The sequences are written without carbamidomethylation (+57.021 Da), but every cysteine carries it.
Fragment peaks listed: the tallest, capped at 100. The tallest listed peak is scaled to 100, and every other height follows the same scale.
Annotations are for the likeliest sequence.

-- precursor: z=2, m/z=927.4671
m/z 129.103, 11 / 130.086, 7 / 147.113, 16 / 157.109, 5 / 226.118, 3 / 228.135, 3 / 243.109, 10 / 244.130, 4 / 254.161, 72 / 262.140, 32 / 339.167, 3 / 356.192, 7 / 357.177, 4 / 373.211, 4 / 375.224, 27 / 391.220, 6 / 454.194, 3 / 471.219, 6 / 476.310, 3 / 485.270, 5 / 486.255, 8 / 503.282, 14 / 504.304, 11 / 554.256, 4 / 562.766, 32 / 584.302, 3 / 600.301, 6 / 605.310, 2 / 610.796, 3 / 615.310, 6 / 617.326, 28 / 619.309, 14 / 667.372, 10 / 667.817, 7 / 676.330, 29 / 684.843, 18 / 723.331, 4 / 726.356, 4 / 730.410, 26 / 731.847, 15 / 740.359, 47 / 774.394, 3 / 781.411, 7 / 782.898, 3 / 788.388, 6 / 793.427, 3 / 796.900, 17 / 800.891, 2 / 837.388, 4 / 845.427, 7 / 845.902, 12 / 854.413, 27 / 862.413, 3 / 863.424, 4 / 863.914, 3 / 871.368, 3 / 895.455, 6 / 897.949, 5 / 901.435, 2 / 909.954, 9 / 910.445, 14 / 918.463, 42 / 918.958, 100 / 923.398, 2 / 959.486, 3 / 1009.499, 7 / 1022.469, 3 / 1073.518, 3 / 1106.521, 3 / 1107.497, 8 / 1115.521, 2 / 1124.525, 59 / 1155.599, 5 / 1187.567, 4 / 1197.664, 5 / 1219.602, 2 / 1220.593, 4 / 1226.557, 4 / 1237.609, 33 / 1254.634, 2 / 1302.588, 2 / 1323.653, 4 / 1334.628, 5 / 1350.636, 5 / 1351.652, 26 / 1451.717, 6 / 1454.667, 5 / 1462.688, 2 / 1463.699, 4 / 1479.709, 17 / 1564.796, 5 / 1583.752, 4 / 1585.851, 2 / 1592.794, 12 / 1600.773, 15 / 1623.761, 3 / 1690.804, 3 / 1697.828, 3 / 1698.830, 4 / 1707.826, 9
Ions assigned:
m/z 147.113: y(1) +K
m/z 262.140: y(2) +D
m/z 375.224: y(3) +L
m/z 503.282: y(4) +Q
m/z 617.326: y(5) +N
m/z 730.410: y(6) +I
m/z 959.486: y(8) +ND
m/z 1073.518: y(9) +N
m/z 1187.567: y(10) +N
m/z 1350.636: y(11) +Y
m/z 1600.773: y(13) +HL
m/z 800.891: y(13)(2+)
m/z 1697.828: y(14) +P
m/z 254.161: b(2) +RP
m/z 391.220: b(3) +H
m/z 504.304: b(4) +L
m/z 667.372: b(5) +Y
m/z 781.411: b(6) +N
m/z 895.455: b(7) +N
m/z 1009.499: b(8) +N
m/z 1124.525: b(9) +D
m/z 562.766: b(9)(2+)
m/z 1237.609: b(10) +I
m/z 619.309: b(10)(2+)
m/z 1351.652: b(11) +N
m/z 676.330: b(11)(2+)
m/z 1479.709: b(12) +Q
m/z 740.359: b(12)(2+)
m/z 1592.794: b(13) +L
m/z 796.900: b(13)(2+)
m/z 1707.826: b(14) +D
m/z 854.413: b(14)(2+)
m/z 129.103: y(1)-H2O
m/z 130.086: y(1)-NH3
m/z 244.130: y(2)-H2O
m/z 485.270: y(4)-H2O
m/z 486.255: y(4)-NH3
m/z 600.301: y(5)-NH3
m/z 1583.752: y(13)-NH3
m/z 373.211: b(3)-H2O
m/z 1106.521: b(9)-H2O
m/z 1107.497: b(9)-NH3
m/z 554.256: b(9)-NH3(2+)
m/z 1219.602: b(10)-H2O
m/z 1220.593: b(10)-NH3
m/z 610.796: b(10)-NH3(2+)
m/z 1334.628: b(11)-NH3
m/z 667.817: b(11)-NH3(2+)
m/z 1462.688: b(12)-NH3
m/z 731.847: b(12)-NH3(2+)
m/z 788.388: b(13)-NH3(2+)
m/z 1690.804: b(14)-NH3
m/z 845.902: b(14)-NH3(2+)
m/z 476.310: a(4)
m/z 1323.653: a(11)
m/z 1451.717: a(12)
m/z 1564.796: a(13)
m/z 918.463: parent-H2O(2+)
m/z 918.958: parent-NH3(2+)
m/z 228.135: int(IN)
m/z 243.109: int(NQ)
m/z 356.192: int(INQ)
m/z 357.177: int(QLD)
m/z 471.219: int(DINQ)
m/z 1463.699: b(12)-NH3+i
m/z 1698.830: y(14)+i
Match: RPHLYNNNDINQLDK, almost certain
PTMs: none
Theoretical neutral mass: 1852.9180 Da
Precursor error: +0.9 ppm
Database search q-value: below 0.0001
Protein: 4-hydroxyphenylacetate 3-monooxygenase, oxygenase component (hpaB, A0A6L9JNE8)
Residues whose order the peaks leave open: none

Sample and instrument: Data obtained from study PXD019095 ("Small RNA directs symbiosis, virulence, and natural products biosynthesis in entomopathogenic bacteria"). The origin of the sample is Photorhabdus laumondii. The proteins were cleaved with trypsin. For these measurements the instrument was Q Exactive.